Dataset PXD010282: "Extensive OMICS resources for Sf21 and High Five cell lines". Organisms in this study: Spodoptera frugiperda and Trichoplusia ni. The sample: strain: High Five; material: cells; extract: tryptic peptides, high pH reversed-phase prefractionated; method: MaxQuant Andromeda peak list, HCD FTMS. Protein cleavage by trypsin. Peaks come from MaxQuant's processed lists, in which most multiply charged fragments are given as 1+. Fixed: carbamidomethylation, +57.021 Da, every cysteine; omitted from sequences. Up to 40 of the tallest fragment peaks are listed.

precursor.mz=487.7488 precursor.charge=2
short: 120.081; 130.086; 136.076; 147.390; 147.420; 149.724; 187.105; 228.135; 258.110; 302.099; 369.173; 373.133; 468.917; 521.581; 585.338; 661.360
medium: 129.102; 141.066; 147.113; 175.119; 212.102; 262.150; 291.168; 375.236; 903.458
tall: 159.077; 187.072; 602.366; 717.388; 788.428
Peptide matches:
1) ADADLNLSR, probability 0.99
PTMs: none | Molecular formula: C39H67N13O16 | Error: +0.2 ppm | Intensity explained: 81% | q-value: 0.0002 | Precursor neutral mass: 973.483 Da
Peak labels:
- 175.119: y1
- 262.150: y2
- 375.236: y3
- 602.366: y5
- 717.388: y6
- 788.428: y7
- 903.458: y8
- 187.072: b2
- 258.110: b3
- 373.133: b4
- 585.338: y5-NH3
- 159.077: a2
- 228.135: LN internal
- 302.099: DAD internal